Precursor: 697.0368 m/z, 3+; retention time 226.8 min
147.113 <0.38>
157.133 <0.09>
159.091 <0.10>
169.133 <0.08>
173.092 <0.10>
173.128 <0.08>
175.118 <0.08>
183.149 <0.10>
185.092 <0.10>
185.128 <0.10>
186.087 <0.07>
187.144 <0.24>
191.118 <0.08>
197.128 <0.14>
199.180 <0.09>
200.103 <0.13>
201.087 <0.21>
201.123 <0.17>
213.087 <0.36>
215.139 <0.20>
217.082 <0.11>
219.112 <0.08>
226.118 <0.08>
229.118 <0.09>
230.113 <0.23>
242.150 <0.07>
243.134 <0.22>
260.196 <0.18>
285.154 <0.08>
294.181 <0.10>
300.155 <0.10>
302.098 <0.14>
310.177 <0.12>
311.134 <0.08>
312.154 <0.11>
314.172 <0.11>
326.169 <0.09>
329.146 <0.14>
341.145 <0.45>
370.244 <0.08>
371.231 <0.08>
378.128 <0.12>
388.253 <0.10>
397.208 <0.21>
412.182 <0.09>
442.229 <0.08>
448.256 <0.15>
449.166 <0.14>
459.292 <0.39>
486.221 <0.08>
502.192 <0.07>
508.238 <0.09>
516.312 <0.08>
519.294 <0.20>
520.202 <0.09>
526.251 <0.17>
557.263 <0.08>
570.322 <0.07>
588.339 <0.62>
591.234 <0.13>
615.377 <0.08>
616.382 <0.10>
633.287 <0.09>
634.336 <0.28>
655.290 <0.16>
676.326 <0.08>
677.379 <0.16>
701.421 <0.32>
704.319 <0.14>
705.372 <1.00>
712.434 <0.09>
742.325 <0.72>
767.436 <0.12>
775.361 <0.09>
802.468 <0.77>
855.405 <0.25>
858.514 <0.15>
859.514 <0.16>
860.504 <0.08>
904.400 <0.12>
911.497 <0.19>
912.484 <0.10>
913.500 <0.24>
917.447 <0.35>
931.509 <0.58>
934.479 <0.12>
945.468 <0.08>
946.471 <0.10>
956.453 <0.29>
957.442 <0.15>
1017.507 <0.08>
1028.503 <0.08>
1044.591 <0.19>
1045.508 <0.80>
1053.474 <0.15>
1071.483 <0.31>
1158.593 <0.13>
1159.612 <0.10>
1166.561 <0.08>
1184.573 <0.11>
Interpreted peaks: 147.11 = y1 +K | 260.20 = y2 +L | 388.25 = y3 +Q | 459.29 = y4 +A | 588.34 = y5 +E | 701.42 = y6 +L | 802.47 = y7 +T | 931.51 = y8 +E | 1044.59 = y9 +L | 634.34 = b6 | 705.37 = b7 +A | 917.45 = b9 +PD | 1045.51 = b10 +Q | 1158.59 = b11 +L | 370.24 = y3-H2O | 371.23 = y3-NH3 | 570.32 = y5-H2O | 913.50 = y8-H2O | 677.38 = a7 | 294.18 = internal PPV | 311.13 = internal EAQ-H2O | 314.17 = internal LEA | 329.15 = internal EAQ | 341.15 = internal PDQ | 412.18 = internal APDQ | 442.23 = internal LEAQ | 448.26 = internal PGPPV | 486.22 = internal DQLE | 519.29 = internal PGPPVA | 159.09 = W immonium
Best match: WPGPPVAPDQLETLEAQLK
Confidence in the match: 99%
Calculated monoisotopic mass: 2088.0892 Da | Precursor error: -0.3 ppm | Intensity explained: 47% | Bond coverage: 12 of 18 | Source protein: Paladin (PALD1, Q9ULE6) | Protein's organism: Homo sapiens | Precursor neutral mass: 2088.089 Da | Order not shown by the fragments: W1-V6, P8-D9

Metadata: This sample is of Homo sapiens origin. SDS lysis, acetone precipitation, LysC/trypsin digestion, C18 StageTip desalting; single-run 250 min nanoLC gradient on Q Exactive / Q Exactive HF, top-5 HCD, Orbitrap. Sample details: material: high-grade serous ovarian tumour tissue; clinical group: high-grade serous ovarian cancer. Digestion was done with trypsin. The fragments were produced by HCD.